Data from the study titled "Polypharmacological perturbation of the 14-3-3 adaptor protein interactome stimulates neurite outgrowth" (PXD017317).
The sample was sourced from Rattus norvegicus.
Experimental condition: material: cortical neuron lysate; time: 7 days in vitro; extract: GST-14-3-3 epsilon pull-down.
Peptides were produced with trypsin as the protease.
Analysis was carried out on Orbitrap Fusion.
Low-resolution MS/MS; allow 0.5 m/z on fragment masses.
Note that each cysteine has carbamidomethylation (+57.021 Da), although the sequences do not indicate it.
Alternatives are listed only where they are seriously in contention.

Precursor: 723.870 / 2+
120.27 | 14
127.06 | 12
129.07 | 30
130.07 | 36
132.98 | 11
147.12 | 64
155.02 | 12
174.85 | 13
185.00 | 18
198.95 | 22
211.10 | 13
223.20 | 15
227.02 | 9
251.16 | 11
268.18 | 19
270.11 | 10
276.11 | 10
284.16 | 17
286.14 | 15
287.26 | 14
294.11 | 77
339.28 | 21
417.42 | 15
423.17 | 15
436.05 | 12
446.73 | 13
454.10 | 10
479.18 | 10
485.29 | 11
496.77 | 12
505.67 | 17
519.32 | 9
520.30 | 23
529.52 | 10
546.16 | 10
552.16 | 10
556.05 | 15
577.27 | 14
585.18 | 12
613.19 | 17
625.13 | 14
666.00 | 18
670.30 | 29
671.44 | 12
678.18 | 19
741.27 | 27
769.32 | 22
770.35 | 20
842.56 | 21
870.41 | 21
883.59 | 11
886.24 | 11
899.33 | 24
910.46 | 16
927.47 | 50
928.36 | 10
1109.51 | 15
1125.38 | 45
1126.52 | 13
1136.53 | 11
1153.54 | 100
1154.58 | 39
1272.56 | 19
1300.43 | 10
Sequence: RAQEQGVTGPEFK
Reliability: 0.99
Modifications: none | Calculated monoisotopic mass: 1445.7263 Da | Explained intensity: 50% | Bond coverage: 9 of 12 | Order not shown by the fragments: R1-E4
Peak annotations:
129.07,a1 or y1-H2O
130.07,y1-NH3
147.12,y1
211.10,b2-NH3
276.11,y2-H2O
294.11,y2
423.17,y3
485.29,b4
520.30,y4
577.27,y5
613.19,b5
670.30,b6
671.44,b6 isotope
678.18,y6
769.32,b7
870.41,b8
910.46,b9-NH3
927.47,b9
928.36,b9 isotope
1136.53,b11-NH3
1153.54,b11
1154.58,b11 isotope